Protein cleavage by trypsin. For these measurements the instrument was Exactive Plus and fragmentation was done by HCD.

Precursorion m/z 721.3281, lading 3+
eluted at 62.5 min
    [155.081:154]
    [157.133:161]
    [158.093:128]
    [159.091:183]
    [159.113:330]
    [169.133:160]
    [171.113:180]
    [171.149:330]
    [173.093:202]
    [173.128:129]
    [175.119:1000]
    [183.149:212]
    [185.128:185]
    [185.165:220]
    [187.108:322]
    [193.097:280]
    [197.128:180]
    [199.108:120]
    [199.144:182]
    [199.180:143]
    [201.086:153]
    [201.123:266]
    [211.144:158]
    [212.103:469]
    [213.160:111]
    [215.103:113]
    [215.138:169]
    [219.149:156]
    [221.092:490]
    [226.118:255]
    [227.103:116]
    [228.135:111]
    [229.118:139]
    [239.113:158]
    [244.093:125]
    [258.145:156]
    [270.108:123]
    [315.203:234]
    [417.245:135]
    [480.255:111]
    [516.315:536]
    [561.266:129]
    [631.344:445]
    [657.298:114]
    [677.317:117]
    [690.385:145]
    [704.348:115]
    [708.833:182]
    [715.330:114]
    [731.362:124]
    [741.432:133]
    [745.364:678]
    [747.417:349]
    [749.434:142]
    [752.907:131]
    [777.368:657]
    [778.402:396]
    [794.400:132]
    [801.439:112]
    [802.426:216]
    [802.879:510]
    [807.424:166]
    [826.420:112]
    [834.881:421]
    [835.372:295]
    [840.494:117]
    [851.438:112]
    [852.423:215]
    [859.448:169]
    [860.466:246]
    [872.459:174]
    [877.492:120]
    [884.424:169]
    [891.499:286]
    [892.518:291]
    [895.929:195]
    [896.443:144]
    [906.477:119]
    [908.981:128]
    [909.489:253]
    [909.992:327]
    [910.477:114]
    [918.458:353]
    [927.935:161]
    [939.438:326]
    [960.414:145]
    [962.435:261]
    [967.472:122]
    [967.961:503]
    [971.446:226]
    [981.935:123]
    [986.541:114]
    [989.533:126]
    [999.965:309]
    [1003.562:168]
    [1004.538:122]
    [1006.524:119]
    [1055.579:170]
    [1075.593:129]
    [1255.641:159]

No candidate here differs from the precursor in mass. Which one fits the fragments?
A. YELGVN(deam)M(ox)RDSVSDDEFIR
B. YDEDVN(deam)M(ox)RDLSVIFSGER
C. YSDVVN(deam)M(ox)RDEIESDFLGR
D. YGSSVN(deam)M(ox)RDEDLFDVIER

Option D: YGSSVN(deam)M(ox)RDEDLFDVIER. b and y ions matched in the spectrum: 3 for A, 3 for B, 2 for C and 14 for D.

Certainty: very high
Ion assignments: {"y(1) +R": 175.12, "y(3) +IE": 417.25, "y(4) +V": 516.32, "y(5) +D": 631.34, "y(6) +F": 778.40, "y(7) +L": 891.50, "y(8) +D": 1006.52, "y(12)²⁺": 777.37, "y(13)²⁺ +N(deam)": 834.88, "y(14)²⁺ +V": 884.42, "y(15)²⁺ +S": 927.94, "y(16)²⁺ +S": 971.45, "y(17)²⁺ +G": 999.97, "b(2) +YG": 221.09, "y(1)-NH3": 158.09, "y(12)-CH4SO²⁺": 745.36, "y(13)-CH4SO²⁺": 802.88, "y(15)-CH4SO²⁺": 895.93, "y(16)-H2O²⁺": 962.44, "y(17)-CH4SO²⁺": 967.96, "a(2)": 193.10, "precursor-H2O³⁺": 715.33}